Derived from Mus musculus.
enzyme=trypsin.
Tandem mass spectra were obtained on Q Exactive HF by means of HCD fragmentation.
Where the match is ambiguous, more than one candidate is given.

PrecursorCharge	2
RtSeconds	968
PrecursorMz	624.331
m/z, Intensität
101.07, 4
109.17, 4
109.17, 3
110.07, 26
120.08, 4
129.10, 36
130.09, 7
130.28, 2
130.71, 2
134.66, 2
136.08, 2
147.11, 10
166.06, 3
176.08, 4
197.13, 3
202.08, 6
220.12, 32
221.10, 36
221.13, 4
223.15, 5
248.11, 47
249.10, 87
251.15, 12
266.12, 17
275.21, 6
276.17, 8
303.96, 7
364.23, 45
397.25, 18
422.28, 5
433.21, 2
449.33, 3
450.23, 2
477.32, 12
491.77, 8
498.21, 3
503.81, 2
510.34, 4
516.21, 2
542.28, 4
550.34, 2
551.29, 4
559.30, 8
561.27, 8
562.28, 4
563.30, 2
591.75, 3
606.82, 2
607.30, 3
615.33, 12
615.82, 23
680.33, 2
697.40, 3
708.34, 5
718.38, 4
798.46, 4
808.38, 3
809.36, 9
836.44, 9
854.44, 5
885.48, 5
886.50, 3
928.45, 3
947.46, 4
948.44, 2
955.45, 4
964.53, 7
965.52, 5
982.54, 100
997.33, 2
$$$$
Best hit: QHPSTFQFKK (prob. 99%)
Modified residues: none | Molecular formula: C58H86N16O15 | Calculated mass: 1246.6459 Da | Backbone bonds with an ion: 7 of 9 | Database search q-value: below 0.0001 | Protein: Nebulin (Neb, A0A571BF58) | Taxon: Mus musculus | Observed mass: 1246.647 Da
Labelled peaks: 101.07: a1, 110.07: imm H, 120.08: imm F, 129.10: y1-H2O, 130.09: y1-NH3, 147.11: y1, 248.11: b2-H2O, 249.10: b2-NH3, 266.12: b2, 275.21: y2, 276.17: internal FK, 422.28: y3, 491.77: y8++, 542.28: b9-H2O++, 615.33: precursor-H2O++, 615.82: precursor-NH3++, 697.40: y5, 708.34: internal PSTFQF, 798.46: y6, 808.38: b7-H2O, 809.36: b7-NH3, 885.48: y7, 955.45: b8-H2O, 964.53: y8-H2O, 965.52: y8-NH3, 982.54: y8